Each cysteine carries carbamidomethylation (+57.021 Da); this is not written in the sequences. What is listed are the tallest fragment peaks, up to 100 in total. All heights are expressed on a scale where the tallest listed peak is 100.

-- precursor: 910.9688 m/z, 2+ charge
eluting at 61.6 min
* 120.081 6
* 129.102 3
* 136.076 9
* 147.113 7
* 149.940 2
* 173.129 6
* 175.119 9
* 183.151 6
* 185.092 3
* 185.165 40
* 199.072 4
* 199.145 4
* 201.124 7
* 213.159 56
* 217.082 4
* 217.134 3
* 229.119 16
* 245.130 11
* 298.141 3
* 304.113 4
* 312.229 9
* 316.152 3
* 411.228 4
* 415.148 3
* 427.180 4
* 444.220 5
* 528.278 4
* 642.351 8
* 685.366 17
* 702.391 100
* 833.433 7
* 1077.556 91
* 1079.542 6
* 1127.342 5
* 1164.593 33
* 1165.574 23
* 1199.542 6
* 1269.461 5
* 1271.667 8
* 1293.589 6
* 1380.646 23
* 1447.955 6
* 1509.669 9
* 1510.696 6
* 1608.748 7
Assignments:
* 120.081 = immonium F
* 175.119 = y1
* 185.092 = internal SP
* 185.165 = a2
* 199.072 = internal ES-H2O
* 199.145 = internal VV
* 201.124 = internal VE-CO
* 213.159 = b2
* 217.082 = internal ES
* 217.134 = internal PF-CO
* 229.119 = internal VE
* 245.130 = internal PF
* 298.141 = internal VES-H2O
* 304.113 = internal SES
* 312.229 = b3
* 316.152 = internal VES
* 528.278 = internal PPSVF
* 685.366 = y6-NH3
* 702.391 = y6
* 833.433 = y7
* 1077.556 = y9
* 1164.593 = y10
* 1380.646 = y12
* 1608.748 = y14
Proposed sequence: IVVESESPFMPPSVFR
How sure: 0.99
Mods: none
Precursor error: +2.8 ppm
Matched intensity: 77%
Precursor neutral mass: 1819.923 Da
Order not fixed by the main ion series: I1-V2, S5-E6, P8-F9, P11-F15

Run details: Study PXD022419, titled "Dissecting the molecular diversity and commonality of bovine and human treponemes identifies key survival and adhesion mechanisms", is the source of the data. Conditions of this sample: organism: Treponema pedis; material: cell pellet. The enzyme used for digestion was trypsin. Instrument | Q Exactive.